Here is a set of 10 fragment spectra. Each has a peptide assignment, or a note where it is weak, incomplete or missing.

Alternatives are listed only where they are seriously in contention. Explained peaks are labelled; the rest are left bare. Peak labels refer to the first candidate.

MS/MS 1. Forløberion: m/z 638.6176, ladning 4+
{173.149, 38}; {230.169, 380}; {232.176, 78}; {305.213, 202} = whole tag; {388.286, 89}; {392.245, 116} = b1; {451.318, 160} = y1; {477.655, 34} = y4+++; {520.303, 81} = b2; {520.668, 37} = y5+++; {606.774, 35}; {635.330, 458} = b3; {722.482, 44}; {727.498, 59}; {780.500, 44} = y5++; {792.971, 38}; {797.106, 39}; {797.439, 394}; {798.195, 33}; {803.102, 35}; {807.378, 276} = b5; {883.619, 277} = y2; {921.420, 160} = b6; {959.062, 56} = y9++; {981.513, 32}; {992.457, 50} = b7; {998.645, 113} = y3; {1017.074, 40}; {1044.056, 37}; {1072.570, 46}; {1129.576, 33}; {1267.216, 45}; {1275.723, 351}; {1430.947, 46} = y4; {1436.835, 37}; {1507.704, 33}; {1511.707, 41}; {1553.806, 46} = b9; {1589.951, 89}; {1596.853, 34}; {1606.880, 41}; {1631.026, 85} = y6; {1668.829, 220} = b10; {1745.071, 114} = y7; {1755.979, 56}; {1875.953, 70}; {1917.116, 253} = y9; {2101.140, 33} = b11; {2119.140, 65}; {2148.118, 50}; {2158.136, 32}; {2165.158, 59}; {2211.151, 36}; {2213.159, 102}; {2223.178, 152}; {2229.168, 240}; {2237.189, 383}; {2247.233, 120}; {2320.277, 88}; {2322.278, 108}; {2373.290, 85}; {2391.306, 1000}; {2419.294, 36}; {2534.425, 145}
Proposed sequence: [TMTpro]-SQDGN[Deamidated]NAEK[TMTpro]DK[TMTpro]K[TMTpro] (95%)

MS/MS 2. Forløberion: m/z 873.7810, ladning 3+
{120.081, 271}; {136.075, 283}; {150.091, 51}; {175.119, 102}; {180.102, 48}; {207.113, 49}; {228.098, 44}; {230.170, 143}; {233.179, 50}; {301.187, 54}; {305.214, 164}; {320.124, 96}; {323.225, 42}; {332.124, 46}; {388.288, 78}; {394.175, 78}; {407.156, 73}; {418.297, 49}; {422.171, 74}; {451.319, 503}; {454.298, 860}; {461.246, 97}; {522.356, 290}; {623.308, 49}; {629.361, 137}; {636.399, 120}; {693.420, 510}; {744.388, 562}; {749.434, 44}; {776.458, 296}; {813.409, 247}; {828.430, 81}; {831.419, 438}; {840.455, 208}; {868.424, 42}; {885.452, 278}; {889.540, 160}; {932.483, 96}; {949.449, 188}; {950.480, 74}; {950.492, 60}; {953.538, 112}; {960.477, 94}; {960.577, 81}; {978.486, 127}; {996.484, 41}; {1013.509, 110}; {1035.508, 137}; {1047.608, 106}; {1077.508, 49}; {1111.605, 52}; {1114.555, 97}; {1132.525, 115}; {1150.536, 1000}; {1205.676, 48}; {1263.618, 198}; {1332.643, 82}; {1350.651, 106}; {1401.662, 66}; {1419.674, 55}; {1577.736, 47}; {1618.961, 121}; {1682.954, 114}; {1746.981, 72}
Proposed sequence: unassigned

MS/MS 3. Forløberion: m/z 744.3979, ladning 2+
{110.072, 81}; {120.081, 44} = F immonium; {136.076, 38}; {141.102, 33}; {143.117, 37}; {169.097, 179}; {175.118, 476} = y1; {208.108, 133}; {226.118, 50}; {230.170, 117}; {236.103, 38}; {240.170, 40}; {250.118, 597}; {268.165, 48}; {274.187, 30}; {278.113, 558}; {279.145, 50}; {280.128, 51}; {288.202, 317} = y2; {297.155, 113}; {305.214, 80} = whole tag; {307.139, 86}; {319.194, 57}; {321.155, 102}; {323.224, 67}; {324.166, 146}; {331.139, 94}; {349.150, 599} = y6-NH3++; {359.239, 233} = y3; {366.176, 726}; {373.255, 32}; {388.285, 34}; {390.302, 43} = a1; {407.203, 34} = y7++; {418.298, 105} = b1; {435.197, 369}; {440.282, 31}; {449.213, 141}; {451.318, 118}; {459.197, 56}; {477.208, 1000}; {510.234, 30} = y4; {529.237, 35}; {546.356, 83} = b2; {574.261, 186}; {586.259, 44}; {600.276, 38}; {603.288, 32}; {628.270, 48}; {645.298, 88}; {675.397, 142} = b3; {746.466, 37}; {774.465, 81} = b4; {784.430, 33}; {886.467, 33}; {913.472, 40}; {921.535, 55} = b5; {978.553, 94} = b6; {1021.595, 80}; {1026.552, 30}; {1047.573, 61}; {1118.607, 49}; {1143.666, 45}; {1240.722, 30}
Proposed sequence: [+304.2071]-LQEVFGC[+47.9847]AIR (40%)

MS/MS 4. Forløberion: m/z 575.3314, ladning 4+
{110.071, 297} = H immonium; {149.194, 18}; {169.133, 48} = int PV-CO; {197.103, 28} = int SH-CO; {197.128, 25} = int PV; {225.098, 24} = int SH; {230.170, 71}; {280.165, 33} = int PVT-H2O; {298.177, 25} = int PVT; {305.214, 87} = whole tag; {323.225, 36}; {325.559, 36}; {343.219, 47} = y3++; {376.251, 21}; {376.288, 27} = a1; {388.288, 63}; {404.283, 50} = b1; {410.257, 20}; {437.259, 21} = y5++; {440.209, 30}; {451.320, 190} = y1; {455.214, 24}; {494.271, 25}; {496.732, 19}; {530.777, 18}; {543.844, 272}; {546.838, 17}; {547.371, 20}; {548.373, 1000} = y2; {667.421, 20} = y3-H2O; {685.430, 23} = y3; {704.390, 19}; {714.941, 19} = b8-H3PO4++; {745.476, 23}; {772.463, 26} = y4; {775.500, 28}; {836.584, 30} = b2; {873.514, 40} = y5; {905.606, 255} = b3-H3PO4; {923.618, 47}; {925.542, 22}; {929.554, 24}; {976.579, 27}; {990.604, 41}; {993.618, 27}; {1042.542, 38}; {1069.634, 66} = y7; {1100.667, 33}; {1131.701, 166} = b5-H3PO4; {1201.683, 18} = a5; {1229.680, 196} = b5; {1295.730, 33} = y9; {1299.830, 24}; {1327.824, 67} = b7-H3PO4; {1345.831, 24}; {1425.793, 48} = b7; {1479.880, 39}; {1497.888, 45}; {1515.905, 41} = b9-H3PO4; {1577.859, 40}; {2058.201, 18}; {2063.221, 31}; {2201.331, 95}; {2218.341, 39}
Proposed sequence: [TMTpro]-VK[TMTpro]S[Phospho]PEPVTSHPK[TMTpro] (98%)

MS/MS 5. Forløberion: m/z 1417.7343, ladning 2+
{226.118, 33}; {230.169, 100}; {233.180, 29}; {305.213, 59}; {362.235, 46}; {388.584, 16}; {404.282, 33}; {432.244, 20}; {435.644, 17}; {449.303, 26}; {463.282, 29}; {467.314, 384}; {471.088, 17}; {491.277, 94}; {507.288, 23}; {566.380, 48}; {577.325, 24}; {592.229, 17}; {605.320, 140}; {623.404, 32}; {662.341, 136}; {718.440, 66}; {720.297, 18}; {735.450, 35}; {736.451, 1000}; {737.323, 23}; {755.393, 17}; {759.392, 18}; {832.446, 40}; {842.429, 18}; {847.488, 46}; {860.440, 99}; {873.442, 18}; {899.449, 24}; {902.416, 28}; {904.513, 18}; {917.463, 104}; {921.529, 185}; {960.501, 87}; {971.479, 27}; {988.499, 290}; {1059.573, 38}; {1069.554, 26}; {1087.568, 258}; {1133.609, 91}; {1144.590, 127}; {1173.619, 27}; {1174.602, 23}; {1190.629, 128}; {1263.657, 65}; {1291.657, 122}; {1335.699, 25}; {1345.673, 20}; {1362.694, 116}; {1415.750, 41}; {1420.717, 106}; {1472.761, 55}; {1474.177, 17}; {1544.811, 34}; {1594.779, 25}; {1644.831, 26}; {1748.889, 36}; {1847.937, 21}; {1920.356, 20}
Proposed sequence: no confident match

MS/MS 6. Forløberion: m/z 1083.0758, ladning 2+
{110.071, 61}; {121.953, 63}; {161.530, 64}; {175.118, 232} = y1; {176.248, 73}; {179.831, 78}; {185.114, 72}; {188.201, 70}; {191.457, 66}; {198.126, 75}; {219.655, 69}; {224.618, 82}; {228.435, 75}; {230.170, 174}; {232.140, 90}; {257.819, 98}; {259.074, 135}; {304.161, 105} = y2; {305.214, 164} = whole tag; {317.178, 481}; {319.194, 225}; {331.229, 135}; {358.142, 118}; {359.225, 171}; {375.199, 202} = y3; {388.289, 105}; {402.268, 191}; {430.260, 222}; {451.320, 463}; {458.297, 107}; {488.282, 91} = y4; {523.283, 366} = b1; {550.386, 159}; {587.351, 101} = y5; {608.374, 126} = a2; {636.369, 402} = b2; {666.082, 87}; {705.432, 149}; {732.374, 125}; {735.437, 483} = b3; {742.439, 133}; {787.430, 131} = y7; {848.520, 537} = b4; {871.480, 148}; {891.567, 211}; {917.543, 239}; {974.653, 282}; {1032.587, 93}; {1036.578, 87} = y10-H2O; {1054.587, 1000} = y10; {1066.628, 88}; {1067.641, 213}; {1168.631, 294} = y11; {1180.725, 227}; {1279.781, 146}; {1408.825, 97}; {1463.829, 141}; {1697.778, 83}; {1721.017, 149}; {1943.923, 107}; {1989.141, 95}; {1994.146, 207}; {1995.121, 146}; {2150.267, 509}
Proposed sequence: [+304.2071]-W[+31.9898]LVLC[+45.9877]NPGLAEVIAER (40%)

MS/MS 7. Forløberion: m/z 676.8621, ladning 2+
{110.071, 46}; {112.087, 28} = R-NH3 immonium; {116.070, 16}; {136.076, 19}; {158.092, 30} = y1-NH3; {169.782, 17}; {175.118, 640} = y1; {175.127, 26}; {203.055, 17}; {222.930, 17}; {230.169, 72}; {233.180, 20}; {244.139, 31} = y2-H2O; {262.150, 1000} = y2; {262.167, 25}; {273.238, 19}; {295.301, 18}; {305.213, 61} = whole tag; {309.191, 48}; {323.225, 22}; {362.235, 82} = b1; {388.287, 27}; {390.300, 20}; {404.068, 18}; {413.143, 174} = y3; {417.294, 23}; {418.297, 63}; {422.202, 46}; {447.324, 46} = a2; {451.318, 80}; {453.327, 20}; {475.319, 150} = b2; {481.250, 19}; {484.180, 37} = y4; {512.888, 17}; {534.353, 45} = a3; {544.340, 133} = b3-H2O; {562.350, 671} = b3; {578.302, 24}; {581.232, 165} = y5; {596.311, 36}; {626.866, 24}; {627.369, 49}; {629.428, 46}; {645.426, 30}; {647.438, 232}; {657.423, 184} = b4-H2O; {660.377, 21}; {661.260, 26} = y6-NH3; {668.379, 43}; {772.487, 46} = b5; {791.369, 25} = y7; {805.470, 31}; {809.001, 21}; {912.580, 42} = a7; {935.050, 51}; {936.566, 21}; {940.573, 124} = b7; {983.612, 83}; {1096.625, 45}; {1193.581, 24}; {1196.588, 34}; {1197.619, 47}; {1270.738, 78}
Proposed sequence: [+304.2071]-GLSLPPAC[+47.9847]SR (40%)

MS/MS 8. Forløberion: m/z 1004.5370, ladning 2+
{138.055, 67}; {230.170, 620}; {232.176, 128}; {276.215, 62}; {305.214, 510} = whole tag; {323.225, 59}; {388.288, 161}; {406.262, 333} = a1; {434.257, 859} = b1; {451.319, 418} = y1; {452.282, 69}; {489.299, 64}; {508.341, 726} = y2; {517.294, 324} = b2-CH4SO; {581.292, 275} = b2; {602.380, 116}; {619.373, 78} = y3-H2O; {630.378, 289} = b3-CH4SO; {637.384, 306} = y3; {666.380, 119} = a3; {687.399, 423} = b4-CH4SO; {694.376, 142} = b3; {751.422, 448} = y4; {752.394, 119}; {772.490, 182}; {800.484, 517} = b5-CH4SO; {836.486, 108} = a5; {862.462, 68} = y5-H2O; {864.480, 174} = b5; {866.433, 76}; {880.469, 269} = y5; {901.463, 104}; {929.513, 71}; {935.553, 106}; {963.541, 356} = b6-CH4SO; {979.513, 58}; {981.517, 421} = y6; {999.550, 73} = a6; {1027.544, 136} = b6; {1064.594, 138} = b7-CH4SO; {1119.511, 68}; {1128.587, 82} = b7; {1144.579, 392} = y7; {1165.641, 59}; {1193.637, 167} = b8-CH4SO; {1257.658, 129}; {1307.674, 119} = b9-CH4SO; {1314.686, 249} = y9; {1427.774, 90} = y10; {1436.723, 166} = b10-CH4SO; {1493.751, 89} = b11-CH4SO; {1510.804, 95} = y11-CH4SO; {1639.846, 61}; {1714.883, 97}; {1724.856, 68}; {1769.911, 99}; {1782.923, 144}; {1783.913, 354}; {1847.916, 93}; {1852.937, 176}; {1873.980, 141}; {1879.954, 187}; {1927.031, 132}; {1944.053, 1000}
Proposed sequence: [TMTpro]-EM[Oxidation]LGLYTENEGK[TMTpro] (90%)

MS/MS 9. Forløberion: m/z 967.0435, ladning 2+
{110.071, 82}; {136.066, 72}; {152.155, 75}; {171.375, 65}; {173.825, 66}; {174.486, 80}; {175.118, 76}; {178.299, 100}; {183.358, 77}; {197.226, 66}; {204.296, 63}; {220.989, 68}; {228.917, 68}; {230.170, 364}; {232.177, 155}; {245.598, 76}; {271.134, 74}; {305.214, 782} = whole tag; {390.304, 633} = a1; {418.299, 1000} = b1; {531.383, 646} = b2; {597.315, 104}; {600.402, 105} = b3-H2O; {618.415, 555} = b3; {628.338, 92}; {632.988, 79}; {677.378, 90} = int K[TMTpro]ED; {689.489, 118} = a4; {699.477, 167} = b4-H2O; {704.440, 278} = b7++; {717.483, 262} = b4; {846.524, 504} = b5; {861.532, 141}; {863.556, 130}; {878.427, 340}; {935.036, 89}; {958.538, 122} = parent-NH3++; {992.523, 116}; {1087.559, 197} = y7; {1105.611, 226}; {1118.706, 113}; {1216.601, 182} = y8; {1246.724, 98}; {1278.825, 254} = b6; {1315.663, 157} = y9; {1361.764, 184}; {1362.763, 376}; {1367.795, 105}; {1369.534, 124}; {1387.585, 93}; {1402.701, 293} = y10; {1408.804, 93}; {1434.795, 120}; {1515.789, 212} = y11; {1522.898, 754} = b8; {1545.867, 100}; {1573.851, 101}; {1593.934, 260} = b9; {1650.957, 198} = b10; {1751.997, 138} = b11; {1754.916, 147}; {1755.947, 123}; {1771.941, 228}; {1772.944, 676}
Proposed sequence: [TMTpro]-ILSVEK[TMTpro]EDAGTY (99%)

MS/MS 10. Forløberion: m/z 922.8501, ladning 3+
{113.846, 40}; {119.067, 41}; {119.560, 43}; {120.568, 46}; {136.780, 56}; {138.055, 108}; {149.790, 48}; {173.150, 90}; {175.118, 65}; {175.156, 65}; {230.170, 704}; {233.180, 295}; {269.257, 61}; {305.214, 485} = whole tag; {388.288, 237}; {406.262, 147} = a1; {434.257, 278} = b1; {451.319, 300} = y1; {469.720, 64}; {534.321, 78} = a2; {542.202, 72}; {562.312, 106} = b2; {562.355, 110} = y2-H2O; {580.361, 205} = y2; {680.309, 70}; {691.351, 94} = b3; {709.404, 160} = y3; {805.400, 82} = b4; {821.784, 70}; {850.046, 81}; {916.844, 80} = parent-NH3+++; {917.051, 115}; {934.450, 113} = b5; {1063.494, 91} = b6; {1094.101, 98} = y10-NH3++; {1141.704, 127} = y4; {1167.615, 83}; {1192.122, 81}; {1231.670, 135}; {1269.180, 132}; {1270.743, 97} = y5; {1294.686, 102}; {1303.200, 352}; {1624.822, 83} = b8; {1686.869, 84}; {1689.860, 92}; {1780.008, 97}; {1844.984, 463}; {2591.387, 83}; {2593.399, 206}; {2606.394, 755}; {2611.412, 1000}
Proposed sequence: [TMTpro]-EQENEEK[TMTpro]EK[TMTpro]EEK[TMTpro] as its M+1 isotope (99%)

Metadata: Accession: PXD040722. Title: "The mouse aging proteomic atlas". The sample comes from Mus musculus. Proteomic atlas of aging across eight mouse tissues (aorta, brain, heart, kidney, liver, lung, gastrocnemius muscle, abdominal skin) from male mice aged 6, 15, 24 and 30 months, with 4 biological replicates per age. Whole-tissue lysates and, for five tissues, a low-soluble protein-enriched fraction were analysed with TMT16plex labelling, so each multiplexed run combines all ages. The enzyme used for digestion was trypsin. Spectrometer: Orbitrap Fusion Lumos.